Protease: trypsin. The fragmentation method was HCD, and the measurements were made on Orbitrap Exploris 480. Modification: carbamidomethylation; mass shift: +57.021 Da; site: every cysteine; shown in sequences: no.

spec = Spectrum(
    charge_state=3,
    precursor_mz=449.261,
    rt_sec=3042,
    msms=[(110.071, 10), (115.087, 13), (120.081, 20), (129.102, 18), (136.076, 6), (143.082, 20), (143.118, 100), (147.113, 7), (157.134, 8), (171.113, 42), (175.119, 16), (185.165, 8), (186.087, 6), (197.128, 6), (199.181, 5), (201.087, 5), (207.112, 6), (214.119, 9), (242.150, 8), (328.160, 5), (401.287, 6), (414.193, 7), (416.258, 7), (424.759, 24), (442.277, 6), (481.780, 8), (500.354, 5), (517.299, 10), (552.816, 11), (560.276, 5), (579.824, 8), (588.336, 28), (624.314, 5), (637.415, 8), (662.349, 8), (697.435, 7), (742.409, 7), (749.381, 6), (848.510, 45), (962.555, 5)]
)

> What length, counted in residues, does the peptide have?
13 residues.

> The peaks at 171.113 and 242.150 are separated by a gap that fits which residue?
That is a gap of 71.037, so it matches alanine (A) (residue mass 71.037).

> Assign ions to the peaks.
m/z 110.071: Imm-H
m/z 115.087: int AA-28
m/z 143.082: int AA
m/z 143.118: a2
m/z 171.113: b2
m/z 175.119: y1
m/z 186.087: int AN
m/z 214.119: int AAA
m/z 242.150: b3
m/z 328.160: int AAAN
m/z 401.287: y3
m/z 424.759: y7^2+
m/z 481.780: y8^2+
m/z 500.354: y4
m/z 517.299: y9^2+
m/z 552.816: y10^2+
m/z 579.824: y11-17^2+
m/z 588.336: y11^2+
m/z 637.415: y5
m/z 848.510: y7
m/z 962.555: y8

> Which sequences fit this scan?
AVAAANPNHVILR (0.99)